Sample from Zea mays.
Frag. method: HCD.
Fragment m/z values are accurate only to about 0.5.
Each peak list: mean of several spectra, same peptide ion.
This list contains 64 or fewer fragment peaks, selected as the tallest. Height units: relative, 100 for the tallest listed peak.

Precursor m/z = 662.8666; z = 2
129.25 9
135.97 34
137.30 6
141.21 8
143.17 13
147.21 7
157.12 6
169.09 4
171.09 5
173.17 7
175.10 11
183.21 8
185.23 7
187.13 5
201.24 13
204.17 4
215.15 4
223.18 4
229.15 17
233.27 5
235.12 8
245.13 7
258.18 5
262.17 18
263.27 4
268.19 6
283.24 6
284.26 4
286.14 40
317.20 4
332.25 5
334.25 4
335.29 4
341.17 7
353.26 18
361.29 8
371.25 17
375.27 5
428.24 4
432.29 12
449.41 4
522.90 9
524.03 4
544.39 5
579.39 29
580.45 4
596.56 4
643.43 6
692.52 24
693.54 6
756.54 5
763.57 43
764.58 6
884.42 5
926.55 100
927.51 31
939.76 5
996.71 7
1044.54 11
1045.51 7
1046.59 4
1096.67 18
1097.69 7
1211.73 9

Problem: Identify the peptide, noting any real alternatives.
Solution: LDGIYALFAVSR (prob. 99%)

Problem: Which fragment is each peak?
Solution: 175.10 is y1; 262.17 is y2; 361.29 is y3; 432.29 is y4; 579.39 is y5; 692.52 is y6; 763.57 is y7; 926.55 is y8; 1096.67 is y10; 1211.73 is y11; 229.15 is b2; 286.14 is b3; 157.12 is y1-H2O; 245.13 is y2-NH3; 268.19 is b3-H2O; 544.39 is b5-H2O; 201.24 is a2; 258.18 is a3; 371.25 is a4; 135.97 is imm. Y; 580.45 is y5 M+1; 693.54 is y6 M+1; 764.58 is y7 M+1; 927.51 is y8 M+1; 1097.69 is y10 M+1

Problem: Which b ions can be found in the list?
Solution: b2 and b3.

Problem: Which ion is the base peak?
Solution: Ion: y8. m/z: 926.55. Corresponds to the last 8 residues (YALFAVSR), charge 1+.

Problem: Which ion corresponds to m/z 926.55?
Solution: The peak at m/z 926.55 is the ion y8, which here means the last 8 residues (YALFAVSR), charge 1+.